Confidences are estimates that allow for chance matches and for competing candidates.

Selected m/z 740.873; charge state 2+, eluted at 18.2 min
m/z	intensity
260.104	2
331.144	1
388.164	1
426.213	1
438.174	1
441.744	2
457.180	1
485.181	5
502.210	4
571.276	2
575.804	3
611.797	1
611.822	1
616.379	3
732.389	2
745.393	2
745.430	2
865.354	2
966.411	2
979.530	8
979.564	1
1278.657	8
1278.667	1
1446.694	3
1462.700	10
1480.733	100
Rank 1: AMGAGNPHETGAVLR
Chance of being right: 0.99
Modified residues: none
Formula: C61H101N21O20S
Intensity explained: 85%
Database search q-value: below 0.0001
Protein's organism: Caulobacter vibrioides
Precursor neutral mass: 1479.731 Da
Order not fixed by the main ion series: A1-M2, G11-R15
Assigned peaks: 260.104 b3, 331.144 b4, 388.164 b5, 441.744 y8++, 485.181 b6-NH3, 502.210 b6, 575.804 y11++, 616.379 y6, 745.430 y7, 865.354 b9, 966.411 b10, 979.530 y9, 1278.657 y13, 1480.733 precursor

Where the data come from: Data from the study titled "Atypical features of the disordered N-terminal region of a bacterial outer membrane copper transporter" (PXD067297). Organism: Caulobacter vibrioides NA1000. Cleavage enzyme: trypsin. Spectra were acquired on timsTOF Pro.